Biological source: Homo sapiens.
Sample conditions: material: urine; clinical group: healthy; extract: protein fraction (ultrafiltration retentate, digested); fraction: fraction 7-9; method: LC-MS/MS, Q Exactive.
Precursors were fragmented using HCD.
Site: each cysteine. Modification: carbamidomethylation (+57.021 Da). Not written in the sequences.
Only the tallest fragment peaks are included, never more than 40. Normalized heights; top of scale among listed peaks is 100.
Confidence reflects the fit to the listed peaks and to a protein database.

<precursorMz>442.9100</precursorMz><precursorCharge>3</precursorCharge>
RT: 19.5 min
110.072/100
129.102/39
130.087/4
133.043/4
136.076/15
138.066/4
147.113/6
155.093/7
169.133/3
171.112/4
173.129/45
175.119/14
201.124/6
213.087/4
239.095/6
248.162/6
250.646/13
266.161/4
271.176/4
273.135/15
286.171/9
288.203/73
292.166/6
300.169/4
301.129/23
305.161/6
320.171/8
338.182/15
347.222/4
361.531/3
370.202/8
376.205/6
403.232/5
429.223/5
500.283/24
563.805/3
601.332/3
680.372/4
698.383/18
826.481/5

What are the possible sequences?
SLHYKPTPDLR, 0.99

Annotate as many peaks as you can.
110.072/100 imm H
129.102/39 n/a
130.087/4 n/a
133.043/4 n/a
136.076/15 imm Y
138.066/4 n/a
147.113/6 n/a
155.093/7 n/a
169.133/3 n/a
171.112/4 n/a
173.129/45 a2
175.119/14 y1
201.124/6 b2
213.087/4 internal PD
239.095/6 n/a
248.162/6 n/a
250.646/13 y4^2
266.161/4 n/a
271.176/4 y2-17
273.135/15 internal HY-28
286.171/9 n/a
288.203/73 y2
292.166/6 y5-18^2
300.169/4 n/a
301.129/23 internal HY
305.161/6 n/a
320.171/8 b3-18
338.182/15 b3
347.222/4 n/a
361.531/3 n/a
370.202/8 n/a
376.205/6 y9^3
403.232/5 y3
429.223/5 internal HYK
500.283/24 y4
563.805/3 y9^2
601.332/3 y5
680.372/4 y6-18
698.383/18 y6
826.481/5 y7